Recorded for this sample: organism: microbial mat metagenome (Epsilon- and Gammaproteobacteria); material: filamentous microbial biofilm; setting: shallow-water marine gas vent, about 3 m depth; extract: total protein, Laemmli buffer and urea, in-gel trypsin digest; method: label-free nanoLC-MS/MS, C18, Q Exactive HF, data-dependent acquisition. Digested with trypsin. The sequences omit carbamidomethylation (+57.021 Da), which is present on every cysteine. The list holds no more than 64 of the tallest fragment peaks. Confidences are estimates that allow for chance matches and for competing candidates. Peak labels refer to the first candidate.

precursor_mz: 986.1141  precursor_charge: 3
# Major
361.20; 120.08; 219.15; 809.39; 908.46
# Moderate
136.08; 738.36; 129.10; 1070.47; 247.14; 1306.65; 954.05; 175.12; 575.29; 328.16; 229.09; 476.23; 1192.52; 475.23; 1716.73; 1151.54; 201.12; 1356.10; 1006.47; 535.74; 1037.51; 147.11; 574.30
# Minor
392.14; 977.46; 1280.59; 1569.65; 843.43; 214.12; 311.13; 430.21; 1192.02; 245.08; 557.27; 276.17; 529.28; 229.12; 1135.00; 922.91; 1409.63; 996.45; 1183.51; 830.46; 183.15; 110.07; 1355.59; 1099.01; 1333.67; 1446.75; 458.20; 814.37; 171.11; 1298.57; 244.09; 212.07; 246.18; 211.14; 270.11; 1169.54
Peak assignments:
ion	m/z
imm. F	120.08
imm. Y	136.08
int(VA)	171.11
y1	175.12
int(EV-CO)	201.12
int(VN)	214.12
a2	219.15
int(NN)	229.09
int(EV)	229.12
int(EN)	244.09
int(DE)	245.08
b2	247.14
int(FK)	276.17
int(VNN)	328.16
y2	361.20
int(DEF)	392.14
b4-NH3	458.20
b4	475.23
y3	476.23
b5-NH3	557.27
b5	574.30
y4	575.29
y5	738.36
y6	809.39
y7	908.46
y14 2+	922.91
y15 2+	996.45
y8	1037.51
y9	1151.54
y18-NH3 2+	1183.51
y18 2+	1192.02
y18 2+ 13C	1192.52
y10	1280.59
b21 2+	1298.57
y21 2+	1355.59
y21 2+ 13C	1356.10
y11	1409.63
y12	1569.65
y13	1716.73
Interpretation: FVNNVDEFFKFCEENEVAYVDWR
Confidence: 99%
Elemental formula: C136H186N32O41S
Mass error: +1.0 ppm
Matched intensity: 75%
Bonds covered: 18 of 22
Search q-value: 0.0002
Precursor neutral mass: 2955.320 Da
Order not shown by the fragments: F1-V2, D6-F8